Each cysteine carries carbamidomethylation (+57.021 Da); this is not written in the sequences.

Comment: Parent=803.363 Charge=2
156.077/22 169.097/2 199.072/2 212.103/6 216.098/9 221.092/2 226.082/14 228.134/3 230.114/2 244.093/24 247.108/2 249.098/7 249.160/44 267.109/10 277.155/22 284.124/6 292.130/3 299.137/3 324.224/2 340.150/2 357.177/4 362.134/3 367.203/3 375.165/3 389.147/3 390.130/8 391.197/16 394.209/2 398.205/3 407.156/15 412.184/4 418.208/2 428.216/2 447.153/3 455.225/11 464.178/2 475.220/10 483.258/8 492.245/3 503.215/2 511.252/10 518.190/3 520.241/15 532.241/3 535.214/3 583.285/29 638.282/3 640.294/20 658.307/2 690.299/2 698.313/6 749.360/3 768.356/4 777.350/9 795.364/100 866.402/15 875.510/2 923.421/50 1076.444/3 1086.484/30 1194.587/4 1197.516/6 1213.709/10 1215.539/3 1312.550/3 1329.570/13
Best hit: YLNEYGAPDAGGLEH
Reliability: 0.99
Could also be: none
PTMs: none
Molecular formula: C71H100N18O25
Intensity explained: 79%
Cleavages seen: 11 of 14
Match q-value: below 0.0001
Protein: N-acetylglucosamine-6-sulfatase (Gns, Q8BFR4)
Residues: 142-156
Observed mass: 1604.711 Da
Ions assigned:
156.08 → y1
169.10 → internal-AP
216.10 → internal-NE-CO
221.09 → internal-YG
226.08 → internal-NE-H2O
228.13 → internal-LN
244.09 → internal-NE
249.16 → a2
267.11 → y2-H2O
277.16 → b2
284.12 → internal-APD
292.13 → internal-YGA
357.18 → internal-LNE
389.15 → internal-NEY-H2O
391.20 → b3
398.21 → y3
407.16 → internal-NEY
455.23 → y4
464.18 → internal-NEYG
492.25 → a4
503.22 → b4-NH3
511.25 → internal-PDAGGL
520.24 → b4
583.29 → y6
698.31 → y7
777.35 → y8-H2O
795.36 → y8
866.40 → y9
923.42 → y10
1086.48 → y11
1197.52 → y12-H2O
1215.54 → y12
1312.55 → y13-NH3
1329.57 → y13

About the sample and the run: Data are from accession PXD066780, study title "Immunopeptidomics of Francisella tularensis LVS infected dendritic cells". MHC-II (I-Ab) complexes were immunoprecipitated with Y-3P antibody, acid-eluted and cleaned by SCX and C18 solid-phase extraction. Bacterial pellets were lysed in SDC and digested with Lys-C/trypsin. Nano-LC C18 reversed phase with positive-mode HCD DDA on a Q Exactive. No protease step here; the peptides were measured undigested. The mass spectrometer used for acquisition was Q Exactive.